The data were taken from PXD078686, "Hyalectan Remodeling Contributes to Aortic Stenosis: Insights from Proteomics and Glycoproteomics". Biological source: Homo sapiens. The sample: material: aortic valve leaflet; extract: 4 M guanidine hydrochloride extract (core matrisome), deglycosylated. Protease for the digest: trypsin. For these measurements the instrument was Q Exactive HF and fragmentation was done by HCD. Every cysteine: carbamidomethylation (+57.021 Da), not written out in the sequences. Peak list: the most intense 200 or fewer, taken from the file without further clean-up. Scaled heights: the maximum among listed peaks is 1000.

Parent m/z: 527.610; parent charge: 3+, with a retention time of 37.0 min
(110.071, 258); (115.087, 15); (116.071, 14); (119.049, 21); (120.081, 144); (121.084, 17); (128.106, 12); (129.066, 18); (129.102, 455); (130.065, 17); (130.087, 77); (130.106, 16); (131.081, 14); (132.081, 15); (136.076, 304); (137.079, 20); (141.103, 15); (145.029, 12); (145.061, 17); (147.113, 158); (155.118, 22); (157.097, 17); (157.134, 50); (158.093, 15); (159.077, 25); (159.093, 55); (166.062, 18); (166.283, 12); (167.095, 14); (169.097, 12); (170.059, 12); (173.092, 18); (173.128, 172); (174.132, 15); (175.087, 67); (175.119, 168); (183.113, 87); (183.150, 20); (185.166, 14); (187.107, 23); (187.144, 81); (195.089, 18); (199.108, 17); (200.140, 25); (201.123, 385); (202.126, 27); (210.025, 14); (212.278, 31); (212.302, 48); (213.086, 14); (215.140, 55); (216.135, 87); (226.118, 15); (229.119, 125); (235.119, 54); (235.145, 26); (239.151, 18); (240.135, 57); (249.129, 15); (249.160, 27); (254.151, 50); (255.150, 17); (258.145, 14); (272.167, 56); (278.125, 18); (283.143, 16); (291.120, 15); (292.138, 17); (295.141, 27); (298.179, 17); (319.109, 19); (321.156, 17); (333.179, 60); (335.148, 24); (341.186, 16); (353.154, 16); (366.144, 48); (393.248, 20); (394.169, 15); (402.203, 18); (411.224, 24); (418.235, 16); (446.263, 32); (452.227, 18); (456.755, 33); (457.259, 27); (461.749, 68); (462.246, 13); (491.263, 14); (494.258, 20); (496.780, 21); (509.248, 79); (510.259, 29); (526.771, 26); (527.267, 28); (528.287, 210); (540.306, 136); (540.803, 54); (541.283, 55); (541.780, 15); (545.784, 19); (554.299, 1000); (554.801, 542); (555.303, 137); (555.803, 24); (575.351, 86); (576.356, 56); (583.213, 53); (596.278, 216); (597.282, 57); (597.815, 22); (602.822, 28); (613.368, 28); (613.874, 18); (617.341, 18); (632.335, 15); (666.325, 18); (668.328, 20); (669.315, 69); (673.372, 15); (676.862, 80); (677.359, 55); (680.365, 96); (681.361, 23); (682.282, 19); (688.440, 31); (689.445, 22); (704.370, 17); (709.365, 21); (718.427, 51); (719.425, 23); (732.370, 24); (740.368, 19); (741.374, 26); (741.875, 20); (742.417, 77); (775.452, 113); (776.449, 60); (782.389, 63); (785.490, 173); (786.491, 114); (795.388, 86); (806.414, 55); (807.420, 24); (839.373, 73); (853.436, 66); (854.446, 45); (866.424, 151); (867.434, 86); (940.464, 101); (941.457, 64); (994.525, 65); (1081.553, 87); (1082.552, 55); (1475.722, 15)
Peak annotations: immonium F (120.081) | immonium F M+1 (121.084) | y1-H2O (129.102) | y2-NH3²⁺ (130.065) | y1-NH3 (130.087) | y1-H2O M+1 (130.106) | y1 (147.113) | y3²⁺ (167.095) | a2 (201.123) | a2 M+1 (202.126) | b2 (229.119) | y2-H2O (258.145) | y3 (333.179) | y4 (446.263) | y10²⁺ (541.283) | y10²⁺ M+1 (541.780) | y11²⁺ (597.815) | y12-H2O²⁺ (632.335) | y13²⁺ (676.862) | y13²⁺ M+1 (677.359) | y6 (680.365) | y14-H2O²⁺ (732.370) | y14²⁺ (741.374) | y14²⁺ M+1 (741.875) | y7 (795.388) | y8 (866.424) | y8 M+1 (867.434) | y9 (994.525) | y10 (1081.553) | y10 M+1 (1082.552)
Candidate: VEASISKAN(deam)SFLGEK (very strong)
Calculated mass: 1579.8094 Da
Bonds covered: 11 of 14
Protein match: Complement C4-A (C4A, P0C0L4)
Position in protein: 1168-1182
Protein's organism: Homo sapiens
Precursor neutral mass: 1579.808 Da